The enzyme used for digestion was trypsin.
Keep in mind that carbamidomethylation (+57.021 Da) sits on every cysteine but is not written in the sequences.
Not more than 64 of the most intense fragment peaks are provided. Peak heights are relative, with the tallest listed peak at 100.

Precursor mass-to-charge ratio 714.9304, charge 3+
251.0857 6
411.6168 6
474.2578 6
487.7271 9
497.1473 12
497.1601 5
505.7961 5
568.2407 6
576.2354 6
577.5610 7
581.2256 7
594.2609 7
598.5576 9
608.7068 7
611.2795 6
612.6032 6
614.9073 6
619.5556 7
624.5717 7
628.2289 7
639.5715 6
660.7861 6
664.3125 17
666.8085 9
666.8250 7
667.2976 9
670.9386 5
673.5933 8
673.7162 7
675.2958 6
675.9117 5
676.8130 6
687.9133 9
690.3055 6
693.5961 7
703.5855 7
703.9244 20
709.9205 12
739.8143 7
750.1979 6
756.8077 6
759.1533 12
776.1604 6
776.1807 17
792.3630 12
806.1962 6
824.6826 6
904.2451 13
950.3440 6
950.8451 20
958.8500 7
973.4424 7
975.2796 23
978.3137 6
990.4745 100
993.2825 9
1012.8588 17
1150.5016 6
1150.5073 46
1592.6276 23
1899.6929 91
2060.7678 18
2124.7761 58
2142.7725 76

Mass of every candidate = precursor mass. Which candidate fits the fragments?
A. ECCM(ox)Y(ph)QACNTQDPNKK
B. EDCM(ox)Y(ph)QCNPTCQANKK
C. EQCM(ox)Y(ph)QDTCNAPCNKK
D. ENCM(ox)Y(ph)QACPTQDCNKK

Choice D (ENCM(ox)Y(ph)QACPTQDCNKK).

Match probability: 99%
Fragment matches:
664.3125,y5
792.3630,y6
990.4745,y8
1150.5016,y9
611.2795,y10++
675.2958,y11++
1592.6276,y12
1899.6929,y14
950.3440,y14++
993.2825,b7
973.4424,y8-NH3
776.1807,b5-H2O
904.2451,b6-H2O
975.2796,b7-H2O
693.5961,precursor-CH4SO+++
2142.7725,precursor